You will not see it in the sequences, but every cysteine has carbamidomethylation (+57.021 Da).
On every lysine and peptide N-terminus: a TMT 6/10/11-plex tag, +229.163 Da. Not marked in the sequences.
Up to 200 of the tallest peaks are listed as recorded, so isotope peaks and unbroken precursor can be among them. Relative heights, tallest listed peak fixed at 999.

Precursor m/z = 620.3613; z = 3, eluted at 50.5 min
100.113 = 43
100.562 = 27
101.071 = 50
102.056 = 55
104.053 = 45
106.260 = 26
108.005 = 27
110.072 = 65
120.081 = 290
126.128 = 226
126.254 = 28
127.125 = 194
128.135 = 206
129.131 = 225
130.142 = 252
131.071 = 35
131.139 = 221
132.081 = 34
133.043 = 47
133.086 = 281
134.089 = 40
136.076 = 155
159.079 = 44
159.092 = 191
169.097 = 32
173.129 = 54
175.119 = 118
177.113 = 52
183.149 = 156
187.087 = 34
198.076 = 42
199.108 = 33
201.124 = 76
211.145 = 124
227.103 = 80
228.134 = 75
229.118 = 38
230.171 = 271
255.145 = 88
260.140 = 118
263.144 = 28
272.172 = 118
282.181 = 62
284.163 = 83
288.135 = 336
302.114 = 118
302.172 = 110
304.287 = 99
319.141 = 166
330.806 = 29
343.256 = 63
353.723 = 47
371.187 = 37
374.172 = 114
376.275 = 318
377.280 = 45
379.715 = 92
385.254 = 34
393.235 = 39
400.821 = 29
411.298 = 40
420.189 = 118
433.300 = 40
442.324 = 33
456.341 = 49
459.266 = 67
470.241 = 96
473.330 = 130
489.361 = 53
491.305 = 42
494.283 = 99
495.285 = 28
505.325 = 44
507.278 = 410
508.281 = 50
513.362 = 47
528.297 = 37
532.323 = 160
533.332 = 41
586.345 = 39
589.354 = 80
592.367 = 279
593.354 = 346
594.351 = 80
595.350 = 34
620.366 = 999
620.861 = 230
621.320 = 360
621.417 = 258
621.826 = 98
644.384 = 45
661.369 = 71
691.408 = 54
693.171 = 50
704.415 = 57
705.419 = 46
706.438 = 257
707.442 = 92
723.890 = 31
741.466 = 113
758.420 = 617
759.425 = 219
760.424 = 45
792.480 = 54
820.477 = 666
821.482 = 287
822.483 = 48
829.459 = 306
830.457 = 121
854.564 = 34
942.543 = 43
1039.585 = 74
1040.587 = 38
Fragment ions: 175.12 = y1+; 272.17 = y2+; 385.25 = y3+; 532.32 = y4+; 661.37 = y5+; 758.42 = y6+; 379.72 = y6++; 829.46 = y7+; 942.54 = y8+; 1039.59 = y9+; 494.28 = b2+; 593.35 = b3+; 706.44 = b4+; 820.48 = b5+; 255.15 = y2-NH3+; 792.48 = a5+; 282.18 = int(PLA); 374.17 = int(PEF); 508.28 = int(PLAPE); 102.06 = immonium E; 120.08 = immonium F; 136.08 = immonium Y; 230.17 = whole tag; 126.13 = tag reporter; 127.13 = tag reporter; 128.14 = tag reporter; 129.13 = tag reporter; 130.14 = tag reporter; 131.14 = tag reporter; 495.29 = b2+ 13C; 707.44 = b4+ 13C; 759.43 = y6+ 13C; 760.42 = y6+ 13C2; 821.48 = b5+ 13C; 822.48 = b5+ 13C2; 830.46 = y7+ 13C; 1040.59 = y9+ 13C
Candidates:
1. TYVLNPLAPEFIPR: 99%
Mods: only the fixed ones
Chemical formula: C86[13C]4H140N19[15N]O22
Bonds covered: 12 of 13
Order taken from the database: T1-Y2

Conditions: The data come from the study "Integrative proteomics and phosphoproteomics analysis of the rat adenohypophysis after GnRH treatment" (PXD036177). Origin (species): Rattus norvegicus. Sample details: material: adenohypophysis; multiplexed conditions: negative control and GnRH (gonadorelin) treated. Cleavage enzyme: trypsin. Setup: Q Exactive HF, HCD.